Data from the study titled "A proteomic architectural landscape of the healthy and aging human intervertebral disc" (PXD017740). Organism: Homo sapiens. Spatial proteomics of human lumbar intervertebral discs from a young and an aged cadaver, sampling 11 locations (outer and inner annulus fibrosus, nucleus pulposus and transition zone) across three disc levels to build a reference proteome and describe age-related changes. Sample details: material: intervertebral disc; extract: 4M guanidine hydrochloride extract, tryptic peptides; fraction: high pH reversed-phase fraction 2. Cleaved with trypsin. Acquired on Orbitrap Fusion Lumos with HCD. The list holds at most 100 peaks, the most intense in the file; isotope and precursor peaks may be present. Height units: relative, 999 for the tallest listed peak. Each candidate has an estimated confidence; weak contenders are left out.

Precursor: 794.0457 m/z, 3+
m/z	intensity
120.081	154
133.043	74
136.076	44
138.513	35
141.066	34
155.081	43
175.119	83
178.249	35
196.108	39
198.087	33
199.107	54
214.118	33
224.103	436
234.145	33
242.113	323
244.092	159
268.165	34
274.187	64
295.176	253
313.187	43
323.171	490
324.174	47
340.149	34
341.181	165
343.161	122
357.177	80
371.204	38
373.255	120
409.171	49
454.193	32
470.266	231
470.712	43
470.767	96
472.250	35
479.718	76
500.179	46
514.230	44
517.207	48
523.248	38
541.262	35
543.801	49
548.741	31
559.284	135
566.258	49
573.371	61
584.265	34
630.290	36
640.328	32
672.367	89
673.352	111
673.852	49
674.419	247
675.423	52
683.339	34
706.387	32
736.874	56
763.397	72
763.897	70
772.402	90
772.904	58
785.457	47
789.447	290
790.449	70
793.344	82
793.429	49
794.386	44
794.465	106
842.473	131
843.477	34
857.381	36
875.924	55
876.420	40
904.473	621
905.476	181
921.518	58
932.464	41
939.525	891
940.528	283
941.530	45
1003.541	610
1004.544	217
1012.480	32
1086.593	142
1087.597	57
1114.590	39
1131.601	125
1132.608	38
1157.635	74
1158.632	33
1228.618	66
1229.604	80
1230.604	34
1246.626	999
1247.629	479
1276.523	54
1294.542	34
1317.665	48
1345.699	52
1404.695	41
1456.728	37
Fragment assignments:
234.145 → y2
371.204 → y3
472.250 → y4
559.284 → y5
672.367 → y6
785.457 → y7
842.473 → y8
939.525 → y9
470.266 → y9 2+
1086.593 → y10
543.801 → y10 2+
1157.635 → y11
1317.665 → y12
1404.695 → y13
875.924 → y17 2+
932.464 → y18 2+
1012.480 → y19 2+
244.092 → b2
357.177 → b3
517.207 → b4
630.290 → b5
1294.542 → b12
921.518 → y9-H2O
340.149 → b3-NH3
500.179 → b4-NH3
857.381 → b8-H2O
1276.523 → b12-H2O
268.165 → PGL internal
120.081 → imm(F)
133.043 → imm(C(cam))
470.767 → y9 2+ M+1
843.477 → y8 M+1
876.420 → y17 2+ M+1
940.528 → y9 M+1
941.530 → y9 M+2
1087.597 → y10 M+1
1158.632 → y11 M+1
ID: QDLC[+57.0215]LGSTTSC[+57.0215]AFPGLISTHSK
Confidence in the match: 99%
Could also be: none
Formula: C100H162N28O35S2
Calculated monoisotopic mass: 2379.1199 Da
Intensity explained: 30%
Bonds covered: 16 of 21
From protein: HHIP-like protein 2 (HHIPL2, Q6UWX4)
Position in protein: 543-564